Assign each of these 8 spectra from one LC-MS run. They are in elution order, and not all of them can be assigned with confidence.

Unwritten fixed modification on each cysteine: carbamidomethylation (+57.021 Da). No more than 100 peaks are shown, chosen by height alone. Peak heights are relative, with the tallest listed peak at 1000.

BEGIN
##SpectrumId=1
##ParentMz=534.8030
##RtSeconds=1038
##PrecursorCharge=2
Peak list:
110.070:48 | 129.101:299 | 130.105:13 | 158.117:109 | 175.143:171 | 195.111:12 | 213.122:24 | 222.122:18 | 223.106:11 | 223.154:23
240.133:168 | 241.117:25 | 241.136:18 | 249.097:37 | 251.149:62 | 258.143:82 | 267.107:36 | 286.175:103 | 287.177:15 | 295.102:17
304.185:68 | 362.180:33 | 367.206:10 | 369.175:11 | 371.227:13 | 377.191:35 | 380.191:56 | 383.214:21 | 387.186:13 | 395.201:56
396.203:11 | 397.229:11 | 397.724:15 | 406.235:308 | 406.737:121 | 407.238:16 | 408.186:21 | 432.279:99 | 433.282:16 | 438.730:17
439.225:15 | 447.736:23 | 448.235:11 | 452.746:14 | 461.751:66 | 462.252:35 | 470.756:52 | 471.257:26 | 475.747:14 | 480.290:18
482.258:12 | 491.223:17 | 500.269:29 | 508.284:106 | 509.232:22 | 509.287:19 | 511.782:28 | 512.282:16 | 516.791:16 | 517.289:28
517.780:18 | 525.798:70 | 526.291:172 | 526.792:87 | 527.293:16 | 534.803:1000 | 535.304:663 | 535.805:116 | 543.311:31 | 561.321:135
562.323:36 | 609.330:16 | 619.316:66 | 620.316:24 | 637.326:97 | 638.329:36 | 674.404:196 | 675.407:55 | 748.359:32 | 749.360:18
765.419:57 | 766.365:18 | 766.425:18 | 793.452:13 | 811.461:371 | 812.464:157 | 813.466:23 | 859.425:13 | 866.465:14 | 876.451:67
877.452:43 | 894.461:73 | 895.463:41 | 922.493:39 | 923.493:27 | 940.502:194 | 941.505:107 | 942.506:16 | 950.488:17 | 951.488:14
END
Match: unidentified
Observed mass: 1067.591 Da

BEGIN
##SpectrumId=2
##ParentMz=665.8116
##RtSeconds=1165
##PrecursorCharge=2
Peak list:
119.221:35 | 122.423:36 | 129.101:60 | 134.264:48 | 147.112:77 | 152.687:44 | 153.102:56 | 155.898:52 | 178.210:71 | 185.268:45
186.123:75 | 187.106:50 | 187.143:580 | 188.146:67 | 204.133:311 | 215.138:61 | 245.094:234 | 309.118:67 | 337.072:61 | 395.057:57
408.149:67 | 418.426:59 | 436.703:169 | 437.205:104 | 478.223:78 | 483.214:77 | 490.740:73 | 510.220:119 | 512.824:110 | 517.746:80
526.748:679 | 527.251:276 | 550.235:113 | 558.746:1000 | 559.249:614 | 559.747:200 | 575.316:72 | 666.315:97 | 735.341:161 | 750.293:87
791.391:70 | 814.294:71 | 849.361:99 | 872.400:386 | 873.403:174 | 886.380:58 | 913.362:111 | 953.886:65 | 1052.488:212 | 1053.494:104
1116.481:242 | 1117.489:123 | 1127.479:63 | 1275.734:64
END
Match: TLPM(+15.99)HCSANVGK, 0.98
Theoretical neutral mass: 1329.6169 Da
Mass error: -6.2 ppm
Explained intensity: 78%
Observed mass: 1329.609 Da
Peptide ends: one end was not made by the enzyme
Labelled peaks: 129.101 is y1-H2O, 147.112 is y1, 186.123 is y2-H2O, 187.106 is y2-NH3, 187.143 is a2, 188.146 is a2 13C, 204.133 is y2, 215.138 is b2, 245.094 is internal PM(+15.99), 436.703 is y8 2+, 437.205 is y8 2+ 13C, 478.223 is y9-CH4SO 2+, 510.220 is y9 2+, 526.748 is y10-CH4SO 2+, 527.251 is y10-CH4SO 2+ 13C, 550.235 is y10-NH3 2+, 558.746 is y10 2+, 559.249 is y10 2+ 13C, 559.747 is y10 2+ 13C2, 575.316 is y6, 735.341 is y7, 872.400 is y8, 873.403 is y8 13C, 1052.488 is y10-CH4SO, 1053.494 is y10-CH4SO 13C, 1116.481 is y10, 1117.489 is y10 13C, 1127.479 is b10

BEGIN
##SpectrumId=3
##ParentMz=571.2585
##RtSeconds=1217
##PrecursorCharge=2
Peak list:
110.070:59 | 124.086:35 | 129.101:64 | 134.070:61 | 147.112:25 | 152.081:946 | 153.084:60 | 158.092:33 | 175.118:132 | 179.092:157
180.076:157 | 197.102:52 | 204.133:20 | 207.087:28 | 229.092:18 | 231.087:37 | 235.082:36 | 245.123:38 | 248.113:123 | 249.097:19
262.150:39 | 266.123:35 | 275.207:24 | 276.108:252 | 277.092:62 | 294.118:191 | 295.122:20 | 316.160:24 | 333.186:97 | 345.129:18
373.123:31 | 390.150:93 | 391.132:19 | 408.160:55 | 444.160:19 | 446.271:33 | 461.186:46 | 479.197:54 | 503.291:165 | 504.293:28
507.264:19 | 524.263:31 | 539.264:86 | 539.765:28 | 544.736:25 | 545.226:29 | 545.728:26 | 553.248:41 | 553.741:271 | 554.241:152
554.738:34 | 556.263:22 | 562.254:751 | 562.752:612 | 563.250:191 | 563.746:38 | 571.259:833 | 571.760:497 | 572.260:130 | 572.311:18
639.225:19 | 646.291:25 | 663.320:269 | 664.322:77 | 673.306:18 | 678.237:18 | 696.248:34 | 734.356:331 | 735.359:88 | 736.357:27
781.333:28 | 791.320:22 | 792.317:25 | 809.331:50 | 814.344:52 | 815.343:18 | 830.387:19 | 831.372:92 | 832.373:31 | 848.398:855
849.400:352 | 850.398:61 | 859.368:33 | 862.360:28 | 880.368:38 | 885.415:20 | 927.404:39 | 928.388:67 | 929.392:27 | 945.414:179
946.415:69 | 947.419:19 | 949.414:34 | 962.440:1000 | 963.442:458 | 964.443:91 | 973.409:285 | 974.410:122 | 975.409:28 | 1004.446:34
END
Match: (+42.01)-HNNACGLASR, 0.90
Theoretical neutral mass: 1140.5094 Da
Mass error: -6.1 ppm
Explained intensity: 81%
Observed mass: 1140.502 Da
Labelled peaks: 110.070 is H immonium, 152.081 is a1, 153.084 is a1 13C, 158.092 is y1-NH3, 175.118 is y1, 180.076 is b1, 229.092 is internal NN, 245.123 is y2-NH3, 262.150 is y2, 266.123 is a2, 276.108 is b2-H2O, 277.092 is b2-NH3, 294.118 is b2, 295.122 is b2 13C, 316.160 is y3-NH3, 333.186 is y3, 390.150 is b3-H2O, 391.132 is b3-NH3, 408.160 is b3, 446.271 is y4, 461.186 is b4-H2O, 479.197 is b4, 503.291 is y5, 504.293 is y5 13C, 562.254 is p-H2O 2+, 562.752 is p-H2O 2+ 13C, 563.250 is p-H2O 2+ 13C2, 571.259 is p 2+, 571.760 is p 2+ 13C, 572.260 is p 2+ 13C2, 639.225 is b5, 646.291 is y6-NH3, 663.320 is y6, 664.322 is y6 13C, 678.237 is b6-H2O, 696.248 is b6, 734.356 is y7, 735.359 is y7 13C, 736.357 is y7 13C2, 781.333 is a7, 791.320 is b7-H2O, 809.331 is b7, 830.387 is y8-H2O, 831.372 is y8-NH3, 832.373 is y8-NH3 13C, 848.398 is y8, 849.400 is y8 13C, 850.398 is y8 13C2, 862.360 is b8-H2O, 880.368 is b8, 945.414 is y9-NH3, 946.415 is y9-NH3 13C, 947.419 is y9-NH3 13C2, 962.440 is y9, 963.442 is y9 13C, 964.443 is y9 13C2

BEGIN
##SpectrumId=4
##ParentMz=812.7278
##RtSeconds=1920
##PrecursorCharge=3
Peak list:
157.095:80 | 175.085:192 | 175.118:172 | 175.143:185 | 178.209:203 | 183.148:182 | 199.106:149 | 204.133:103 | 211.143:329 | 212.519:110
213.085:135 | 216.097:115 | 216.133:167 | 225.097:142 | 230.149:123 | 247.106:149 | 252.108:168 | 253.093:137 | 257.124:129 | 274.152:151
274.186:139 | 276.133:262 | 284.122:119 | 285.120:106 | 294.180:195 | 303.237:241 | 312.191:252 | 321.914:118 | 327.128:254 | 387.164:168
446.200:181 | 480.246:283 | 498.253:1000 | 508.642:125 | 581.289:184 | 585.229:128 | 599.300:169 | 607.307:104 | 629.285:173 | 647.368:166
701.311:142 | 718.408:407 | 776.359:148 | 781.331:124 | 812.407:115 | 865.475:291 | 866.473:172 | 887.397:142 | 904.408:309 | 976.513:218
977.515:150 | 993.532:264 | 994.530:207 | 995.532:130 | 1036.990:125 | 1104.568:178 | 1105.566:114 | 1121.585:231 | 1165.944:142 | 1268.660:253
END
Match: SSKPDNFQYTFQQFAENTKK(+28.03), 0.60; else SSKPDNFQYTFQQFAENTK(+28.03)K, 0.30
Observed mass: 2435.162 Da
Labelled peaks under the best match: 175.143 is y1, 303.237 is y2, 327.128 is internal PDN, 629.285 is b6, 647.368 is y5, 718.408 is y6, 776.359 is b7, 865.475 is y7, 866.473 is y7 13C, 904.408 is b8, 976.513 is y8-NH3, 977.515 is y8-NH3 13C, 993.532 is y8, 994.530 is y8 13C, 995.532 is y8 13C2, 1104.568 is y9-NH3, 1105.566 is y9-NH3 13C, 1121.585 is y9, 1268.660 is y10

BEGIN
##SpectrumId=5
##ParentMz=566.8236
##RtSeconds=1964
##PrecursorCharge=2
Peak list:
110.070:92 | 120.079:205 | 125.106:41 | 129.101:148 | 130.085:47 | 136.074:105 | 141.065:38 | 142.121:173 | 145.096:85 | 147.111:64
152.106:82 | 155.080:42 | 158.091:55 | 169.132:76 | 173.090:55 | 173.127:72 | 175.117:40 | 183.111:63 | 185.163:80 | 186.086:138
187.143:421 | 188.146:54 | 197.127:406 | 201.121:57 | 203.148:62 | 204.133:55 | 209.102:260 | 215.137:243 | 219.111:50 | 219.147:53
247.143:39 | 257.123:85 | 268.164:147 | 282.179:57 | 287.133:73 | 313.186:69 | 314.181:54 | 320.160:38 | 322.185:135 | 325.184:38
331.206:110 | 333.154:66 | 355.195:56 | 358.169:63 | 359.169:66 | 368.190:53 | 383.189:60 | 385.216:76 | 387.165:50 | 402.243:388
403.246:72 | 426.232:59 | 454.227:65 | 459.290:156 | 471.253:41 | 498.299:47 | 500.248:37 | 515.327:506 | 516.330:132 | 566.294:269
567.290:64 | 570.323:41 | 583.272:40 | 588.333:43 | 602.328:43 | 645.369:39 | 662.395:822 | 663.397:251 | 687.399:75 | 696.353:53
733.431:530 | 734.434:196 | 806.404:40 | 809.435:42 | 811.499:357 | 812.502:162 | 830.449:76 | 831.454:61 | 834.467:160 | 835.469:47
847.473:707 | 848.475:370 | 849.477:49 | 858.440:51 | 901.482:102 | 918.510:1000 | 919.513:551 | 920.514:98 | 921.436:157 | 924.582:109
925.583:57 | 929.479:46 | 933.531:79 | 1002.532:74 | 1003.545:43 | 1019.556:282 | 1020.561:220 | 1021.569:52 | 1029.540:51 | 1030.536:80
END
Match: LTANAFLAQR(+28.03), 0.90
Theoretical neutral mass: 1131.6400 Da
Mass error: -6.5 ppm
Explained intensity: 68%
Observed mass: 1131.633 Da
Labelled peaks: 120.079 is F immonium, 145.096 is internal TA-CO, 155.080 is internal TA-H2O, 158.091 is internal AN-CO, 173.090 is internal TA, 186.086 is internal AN, 187.143 is a2, 188.146 is a2 13C, 197.127 is b2-H2O, 203.148 is y1, 215.137 is b2, 219.111 is internal AF, 257.123 is internal ANA, 268.164 is b3-H2O, 287.133 is internal TAN, 313.186 is internal LAQ, 314.181 is y2-NH3, 331.206 is y2, 333.154 is internal NAF, 358.169 is internal TANA, 383.189 is b4-NH3, 385.216 is y3-NH3, 402.243 is y3, 403.246 is y3 13C, 454.227 is b5-NH3, 471.253 is b5, 498.299 is y4-NH3, 515.327 is y4, 516.330 is y4 13C, 645.369 is y5-NH3, 662.395 is y5, 663.397 is y5 13C, 733.431 is y6, 734.434 is y6 13C, 830.449 is y7-NH3, 831.454 is y7-NH3 13C, 847.473 is y7, 848.475 is y7 13C, 849.477 is y7 13C2, 901.482 is y8-NH3, 918.510 is y8, 919.513 is y8 13C, 920.514 is y8 13C2, 1002.532 is y9-NH3, 1003.545 is y9-NH3 13C, 1019.556 is y9, 1020.561 is y9 13C, 1021.569 is y9 13C2

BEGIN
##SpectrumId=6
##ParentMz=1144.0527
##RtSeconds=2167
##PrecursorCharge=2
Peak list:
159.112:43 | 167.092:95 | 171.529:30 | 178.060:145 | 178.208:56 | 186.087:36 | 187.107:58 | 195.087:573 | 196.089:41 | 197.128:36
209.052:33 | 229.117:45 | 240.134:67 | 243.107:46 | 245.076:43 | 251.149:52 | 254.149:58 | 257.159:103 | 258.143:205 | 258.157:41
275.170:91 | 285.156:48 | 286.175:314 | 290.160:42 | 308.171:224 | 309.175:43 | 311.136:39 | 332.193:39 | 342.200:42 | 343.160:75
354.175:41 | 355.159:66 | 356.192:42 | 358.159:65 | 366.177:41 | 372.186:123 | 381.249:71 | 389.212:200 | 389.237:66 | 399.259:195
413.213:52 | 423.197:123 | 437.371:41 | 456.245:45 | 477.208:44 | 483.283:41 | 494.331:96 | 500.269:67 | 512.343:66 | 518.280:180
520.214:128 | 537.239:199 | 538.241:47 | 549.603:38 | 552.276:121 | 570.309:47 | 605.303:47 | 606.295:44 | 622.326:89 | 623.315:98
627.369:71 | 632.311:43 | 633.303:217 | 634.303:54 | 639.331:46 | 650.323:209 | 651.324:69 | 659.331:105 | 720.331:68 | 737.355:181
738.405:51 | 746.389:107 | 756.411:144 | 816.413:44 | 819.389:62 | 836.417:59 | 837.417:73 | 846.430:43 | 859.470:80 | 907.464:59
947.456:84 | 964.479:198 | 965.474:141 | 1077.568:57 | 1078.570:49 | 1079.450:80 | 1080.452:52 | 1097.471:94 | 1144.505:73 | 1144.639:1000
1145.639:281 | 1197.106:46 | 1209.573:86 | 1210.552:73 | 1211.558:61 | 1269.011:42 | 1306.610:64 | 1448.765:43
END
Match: GHLDNISNN(+0.98)MLIGAVNAYNQK, 0.50; else GHLDNISN(+0.98)NMLIGAVNAYNQK, 0.45
Observed mass: 2286.091 Da
Labelled peaks under the best match: 167.092 is a2, 186.087 is internal NA, 195.087 is b2, 196.089 is b2 13C, 229.117 is internal LD, 243.107 is internal NQ, 251.149 is internal HL, 257.159 is y2-H2O, 258.143 is y2-NH3, 275.170 is y2, 285.156 is internal AVN, 290.160 is b3-H2O, 308.171 is b3, 309.175 is b3 13C, 343.160 is internal LDN, 356.192 is internal AVNA, 366.177 is internal HLD, 372.186 is y3-NH3, 389.212 is y3, 423.197 is b4, 456.245 is internal LDNI, 477.208 is internal AYNQ, 520.214 is b5-NH3, 537.239 is b5, 538.241 is b5 13C, 552.276 is y4, 622.326 is a6, 623.315 is y5, 632.311 is b6-H2O, 633.303 is b6-NH3, 634.303 is b6-NH3 13C, 650.323 is b6, 651.324 is b6 13C, 720.331 is b7-NH3, 737.355 is b7, 819.389 is y15 2+, 836.417 is y7, 907.464 is y8, 947.456 is y9-NH3, 964.479 is y9, 965.474 is y9 13C, 1077.568 is y10, 1078.570 is y10 13C, 1079.450 is b10-H2O, 1080.452 is b10-H2O 13C, 1097.471 is b10, 1210.552 is b11, 1211.558 is b11 13C, 1306.610 is b12-NH3

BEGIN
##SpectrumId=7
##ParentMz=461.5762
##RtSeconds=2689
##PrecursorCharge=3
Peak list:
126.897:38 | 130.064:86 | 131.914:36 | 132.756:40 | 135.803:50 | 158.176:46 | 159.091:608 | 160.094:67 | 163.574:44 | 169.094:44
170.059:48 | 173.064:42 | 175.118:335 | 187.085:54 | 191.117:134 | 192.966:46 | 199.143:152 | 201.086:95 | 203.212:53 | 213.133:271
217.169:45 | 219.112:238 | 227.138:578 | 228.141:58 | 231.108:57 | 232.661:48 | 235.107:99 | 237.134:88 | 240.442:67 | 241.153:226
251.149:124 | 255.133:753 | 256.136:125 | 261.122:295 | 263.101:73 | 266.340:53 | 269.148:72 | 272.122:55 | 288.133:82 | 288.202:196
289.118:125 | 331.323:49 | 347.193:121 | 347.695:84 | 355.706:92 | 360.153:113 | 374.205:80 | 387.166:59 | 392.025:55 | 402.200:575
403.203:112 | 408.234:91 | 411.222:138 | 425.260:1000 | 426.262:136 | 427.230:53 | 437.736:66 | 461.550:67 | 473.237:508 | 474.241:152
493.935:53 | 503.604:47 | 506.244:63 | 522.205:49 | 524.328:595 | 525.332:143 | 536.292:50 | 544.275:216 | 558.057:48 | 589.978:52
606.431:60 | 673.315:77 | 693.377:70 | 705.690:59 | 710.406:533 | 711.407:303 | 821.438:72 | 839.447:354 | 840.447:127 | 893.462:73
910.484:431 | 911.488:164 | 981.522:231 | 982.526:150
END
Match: (+26.02)-IDFAAEWVHLR, 0.90
Theoretical neutral mass: 1381.7143 Da
Mass error: -5.4 ppm
Explained intensity: 80%
Observed mass: 1381.707 Da
Labelled peaks: 159.091 is W immonium, 160.094 is W immonium 13C, 175.118 is y1, 191.117 is internal FA-CO, 201.086 is internal AE, 213.133 is y3 2+, 219.112 is internal FA, 227.138 is a2, 228.141 is a2 13C, 235.107 is internal DF-CO, 237.134 is internal VH, 251.149 is internal HL, 255.133 is b2, 256.136 is b2 13C, 263.101 is internal DF, 272.122 is internal AAE, 288.202 is y2, 347.193 is y5-NH3 2+, 347.695 is y5-NH3 2+ 13C, 355.706 is y5 2+, 374.205 is a3, 387.166 is internal AEW, 402.200 is b3, 403.203 is b3 13C, 408.234 is y3-NH3, 411.222 is y6-H2O 2+, 425.260 is y3, 426.262 is y3 13C, 473.237 is b4, 474.241 is b4 13C, 524.328 is y4, 525.332 is y4 13C, 536.292 is internal WVHL, 544.275 is b5, 673.315 is b6, 693.377 is y5-NH3, 710.406 is y5, 711.407 is y5 13C, 821.438 is y6-H2O, 839.447 is y6, 840.447 is y6 13C, 893.462 is y7-NH3, 910.484 is y7, 911.488 is y7 13C, 981.522 is y8, 982.526 is y8 13C

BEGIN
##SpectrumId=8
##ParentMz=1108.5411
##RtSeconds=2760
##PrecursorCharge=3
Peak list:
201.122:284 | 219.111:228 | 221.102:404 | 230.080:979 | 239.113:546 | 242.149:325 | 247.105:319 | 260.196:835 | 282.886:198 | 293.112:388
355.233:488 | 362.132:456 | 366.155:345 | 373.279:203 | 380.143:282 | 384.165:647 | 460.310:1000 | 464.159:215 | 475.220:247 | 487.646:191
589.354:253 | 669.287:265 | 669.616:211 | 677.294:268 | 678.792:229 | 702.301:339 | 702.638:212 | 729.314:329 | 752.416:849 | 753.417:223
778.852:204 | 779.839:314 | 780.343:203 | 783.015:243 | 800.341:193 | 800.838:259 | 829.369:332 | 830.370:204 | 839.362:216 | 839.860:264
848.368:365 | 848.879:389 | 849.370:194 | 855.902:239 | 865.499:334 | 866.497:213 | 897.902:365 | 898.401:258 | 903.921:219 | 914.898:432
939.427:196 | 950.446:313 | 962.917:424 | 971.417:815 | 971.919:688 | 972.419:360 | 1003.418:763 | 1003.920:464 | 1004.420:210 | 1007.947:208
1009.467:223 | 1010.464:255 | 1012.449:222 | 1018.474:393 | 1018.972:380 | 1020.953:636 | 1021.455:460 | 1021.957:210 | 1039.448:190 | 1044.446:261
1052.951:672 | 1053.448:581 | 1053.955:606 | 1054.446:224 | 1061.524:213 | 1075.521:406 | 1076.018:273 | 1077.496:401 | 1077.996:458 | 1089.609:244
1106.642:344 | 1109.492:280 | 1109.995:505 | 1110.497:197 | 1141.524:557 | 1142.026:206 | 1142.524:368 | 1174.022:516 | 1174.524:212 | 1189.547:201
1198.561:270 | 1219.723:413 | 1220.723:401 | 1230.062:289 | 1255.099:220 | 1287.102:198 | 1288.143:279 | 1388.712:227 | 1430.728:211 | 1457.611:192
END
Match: YM(+31.99)HTTVEM(+15.99)VHRDDVENVIQLIYESLLK, 0.35
Observed mass: 3322.601 Da
Labelled peaks: 260.196 is y2, 355.233 is internal IQL, 362.132 is internal YES-H2O, 373.279 is y3, 380.143 is internal YES, 384.165 is internal M(+15.99)VH, 460.310 is y4, 464.159 is b3, 475.220 is internal VEM(+15.99)V, 589.354 is y5, 752.416 is y6, 753.417 is y6 13C, 865.499 is y7, 866.497 is y7 13C, 1003.418 is b16 2+, 1003.920 is b16 2+ 13C, 1004.420 is b16 2+ 13C2, 1044.446 is b17-NH3 2+, 1052.951 is b17 2+, 1053.448 is b17 2+ 13C, 1053.955 is b17 2+ 13C2, 1089.609 is y9-NH3, 1106.642 is y9, 1219.723 is y10, 1220.723 is y10 13C, 1230.062 is b20 2+, 1430.728 is y24 2+

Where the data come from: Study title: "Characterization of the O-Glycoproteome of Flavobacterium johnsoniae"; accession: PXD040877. Organism: Flavobacterium johnsoniae UW101. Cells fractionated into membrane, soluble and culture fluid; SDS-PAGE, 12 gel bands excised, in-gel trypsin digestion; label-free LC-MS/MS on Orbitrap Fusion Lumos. The sample: strain: UW101; material: soluble fraction; extract: SDS-PAGE gel bands, trypsin digest. Enzymatic digestion was performed using trypsin. The mass spectrometer used for acquisition was Orbitrap Fusion Lumos.